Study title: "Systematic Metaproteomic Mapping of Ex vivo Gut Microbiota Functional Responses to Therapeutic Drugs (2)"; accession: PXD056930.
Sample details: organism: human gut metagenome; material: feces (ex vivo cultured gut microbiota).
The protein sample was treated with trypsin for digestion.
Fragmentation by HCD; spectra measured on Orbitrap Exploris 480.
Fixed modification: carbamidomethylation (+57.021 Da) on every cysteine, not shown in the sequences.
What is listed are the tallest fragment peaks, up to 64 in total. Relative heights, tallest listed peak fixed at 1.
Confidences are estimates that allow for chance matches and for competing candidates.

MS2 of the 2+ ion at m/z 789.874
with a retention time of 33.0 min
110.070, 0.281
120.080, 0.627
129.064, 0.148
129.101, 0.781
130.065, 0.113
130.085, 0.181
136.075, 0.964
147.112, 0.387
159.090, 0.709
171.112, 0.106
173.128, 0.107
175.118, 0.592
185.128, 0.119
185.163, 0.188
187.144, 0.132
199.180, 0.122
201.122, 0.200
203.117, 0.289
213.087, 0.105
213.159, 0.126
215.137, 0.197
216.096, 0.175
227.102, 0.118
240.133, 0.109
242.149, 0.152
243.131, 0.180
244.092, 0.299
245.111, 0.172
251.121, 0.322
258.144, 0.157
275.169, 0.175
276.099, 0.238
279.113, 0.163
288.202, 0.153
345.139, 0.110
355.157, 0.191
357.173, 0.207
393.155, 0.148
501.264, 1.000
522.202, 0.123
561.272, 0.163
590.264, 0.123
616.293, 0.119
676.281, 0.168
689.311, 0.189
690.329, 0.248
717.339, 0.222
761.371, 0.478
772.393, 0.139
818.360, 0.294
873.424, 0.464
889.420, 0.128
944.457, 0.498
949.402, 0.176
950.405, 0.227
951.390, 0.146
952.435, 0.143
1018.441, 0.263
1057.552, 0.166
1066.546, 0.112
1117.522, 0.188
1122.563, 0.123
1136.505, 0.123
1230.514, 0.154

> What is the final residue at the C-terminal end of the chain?
Residue: lysine (K).

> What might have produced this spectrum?
FMNELAGVTDPEQK
Est. probability: 99%

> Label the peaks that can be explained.
imm F (120.080) | y1-H2O (129.101) | y1-NH3 (130.085) | y1 (147.112) | int. LAG (242.149) | a2 (251.121) | y2-NH3 (258.144) | y2 (275.169) | b2 (279.113) | int. PEQ (355.157) | int. NEL (357.173) | b3 (393.155) | y4 (501.264) | b4 (522.202) | y5 (616.293) | y6 (717.339) | y8 (873.424) | y9 (944.457) | y10 (1057.552)